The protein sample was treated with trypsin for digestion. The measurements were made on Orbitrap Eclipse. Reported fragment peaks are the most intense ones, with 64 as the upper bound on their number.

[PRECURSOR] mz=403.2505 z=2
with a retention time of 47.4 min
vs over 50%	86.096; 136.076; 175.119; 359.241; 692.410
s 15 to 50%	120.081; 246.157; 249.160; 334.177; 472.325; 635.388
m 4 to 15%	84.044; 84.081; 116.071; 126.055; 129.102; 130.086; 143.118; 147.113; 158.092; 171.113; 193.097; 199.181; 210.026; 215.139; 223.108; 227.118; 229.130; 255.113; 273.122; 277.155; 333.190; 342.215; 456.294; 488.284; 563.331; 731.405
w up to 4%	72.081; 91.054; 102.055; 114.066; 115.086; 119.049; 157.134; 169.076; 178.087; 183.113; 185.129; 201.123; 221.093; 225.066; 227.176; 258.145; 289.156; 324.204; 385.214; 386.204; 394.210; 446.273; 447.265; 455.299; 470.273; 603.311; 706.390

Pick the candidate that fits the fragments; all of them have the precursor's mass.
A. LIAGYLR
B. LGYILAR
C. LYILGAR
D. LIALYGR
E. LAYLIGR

LGYILAR, listed as B. Series b and y, matched ions: 3 for A, 9 for B, 4 for C, 3 for D and 3 for E.

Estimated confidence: very high
Interpreted peaks:
ion	m/z
immonium L/I	86.096
immonium Y	136.076
a2	143.118
internal-LA-CO	157.134
y1-NH3	158.092
b2	171.113
y1	175.119
internal-LA	185.129
internal-GY-CO	193.097
internal-IL-CO	199.181
internal-GY	221.093
internal-IL	227.176
y2-NH3	229.130
y2	246.157
internal-YI-CO	249.160
internal-YI	277.155
b3	334.177
y3-NH3	342.215
y3	359.241
b4	447.265
y4-NH3	455.299
y4	472.325
y5	635.388
y6	692.410